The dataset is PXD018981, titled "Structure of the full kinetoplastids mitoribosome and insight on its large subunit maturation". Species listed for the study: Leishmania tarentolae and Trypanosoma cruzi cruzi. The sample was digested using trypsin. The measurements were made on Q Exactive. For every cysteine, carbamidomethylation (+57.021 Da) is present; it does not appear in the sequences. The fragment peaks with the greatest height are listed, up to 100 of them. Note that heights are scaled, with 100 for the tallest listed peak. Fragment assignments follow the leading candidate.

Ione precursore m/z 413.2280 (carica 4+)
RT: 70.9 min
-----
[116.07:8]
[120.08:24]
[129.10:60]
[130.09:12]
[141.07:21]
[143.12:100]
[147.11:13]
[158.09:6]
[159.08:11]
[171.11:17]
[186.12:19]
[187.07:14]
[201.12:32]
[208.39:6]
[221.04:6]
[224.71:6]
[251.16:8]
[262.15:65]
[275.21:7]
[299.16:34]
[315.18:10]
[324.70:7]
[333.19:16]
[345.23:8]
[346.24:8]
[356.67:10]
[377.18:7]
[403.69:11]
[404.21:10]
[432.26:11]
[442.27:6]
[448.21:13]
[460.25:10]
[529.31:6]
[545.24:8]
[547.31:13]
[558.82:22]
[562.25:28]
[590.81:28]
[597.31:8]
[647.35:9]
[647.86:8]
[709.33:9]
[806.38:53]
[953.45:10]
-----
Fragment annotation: [(129.10, "y1-H2O"), (130.09, "y1-NH3"), (143.12, "a2"), (147.11, "y1"), (171.11, "b2"), (275.21, "y2"), (346.24, "y3"), (432.26, "y7(2+)"), (547.31, "y9(2+)"), (558.82, "y10-CH4SO(2+)"), (590.81, "y10(2+)"), (647.35, "y11(2+)")]
Possible sequences:
#1 GLADISTEM(+15.99)KELAKK	90%
Modifications: oxidation on M9
Elemental formula: C70H124N18O25S
Theoretical neutral mass: 1648.8706 Da
Intensity explained: 37%
Neutral mass: 1648.883 Da
Residues the ladder does not order: G1-L2, A3-D4, T7-E8, M9-L12